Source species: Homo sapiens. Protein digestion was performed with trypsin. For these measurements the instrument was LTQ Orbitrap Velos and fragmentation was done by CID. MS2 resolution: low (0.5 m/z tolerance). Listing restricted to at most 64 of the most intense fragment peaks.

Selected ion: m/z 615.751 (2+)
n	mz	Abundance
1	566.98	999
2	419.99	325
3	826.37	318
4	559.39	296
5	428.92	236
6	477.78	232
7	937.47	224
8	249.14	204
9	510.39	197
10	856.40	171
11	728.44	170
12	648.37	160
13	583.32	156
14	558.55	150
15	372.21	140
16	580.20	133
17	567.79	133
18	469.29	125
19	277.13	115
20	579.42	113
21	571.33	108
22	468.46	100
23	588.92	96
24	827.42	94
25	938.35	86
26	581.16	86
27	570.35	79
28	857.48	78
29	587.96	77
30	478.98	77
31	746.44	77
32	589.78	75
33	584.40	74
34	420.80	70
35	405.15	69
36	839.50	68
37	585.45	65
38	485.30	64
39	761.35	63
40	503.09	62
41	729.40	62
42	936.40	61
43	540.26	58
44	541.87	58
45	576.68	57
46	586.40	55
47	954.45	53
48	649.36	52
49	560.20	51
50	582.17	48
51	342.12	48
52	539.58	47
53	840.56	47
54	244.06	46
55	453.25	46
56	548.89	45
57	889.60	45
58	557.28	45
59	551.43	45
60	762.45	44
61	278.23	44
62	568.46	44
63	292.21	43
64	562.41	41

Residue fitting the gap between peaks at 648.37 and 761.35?
Measured gap 112.98 versus residue mass 113.08: a match to leucine or isoleucine (L/I).

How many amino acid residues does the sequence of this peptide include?
8 amino acid residues.

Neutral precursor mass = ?
In daltons, 1229.487, from (m/z − 1.00728) × 2.

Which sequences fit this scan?
IYQY(ph)IQS(ph)R 99%

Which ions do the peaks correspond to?
566.98 -> p-H3PO4++, 826.37 -> y5, 559.39 -> y7++, 428.92 -> y6-H3PO4++, 477.78 -> y6++, 937.47 -> y6-NH3, 249.14 -> a2, 510.39 -> y7-H3PO4++, 856.40 -> y6-H3PO4, 728.44 -> y5-H3PO4, 648.37 -> b4, 583.32 -> y4, 372.21 -> y3-H3PO4, 277.13 -> b2, 827.42 -> y5 M+1, 938.35 -> y6-NH3 M+1, 857.48 -> y6-H3PO4 M+1, 584.40 -> y4 M+1, 485.30 -> y4-H3PO4, 761.35 -> b5, 729.40 -> y5-H3PO4 M+1, 936.40 -> y6-H2O, 954.45 -> y6, 649.36 -> b4 M+1, 342.12 -> y2, 244.06 -> y2-H3PO4, 453.25 -> y3-NH3, 889.60 -> b6

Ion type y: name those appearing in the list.
y2, y4, y5, y6 and y7.

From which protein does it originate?
Dual specificity tyrosine-phosphorylation-regulated kinase 1A (DYRK1A, Q13627), residues 318 to 325; it is shared, with other genes numbering 1.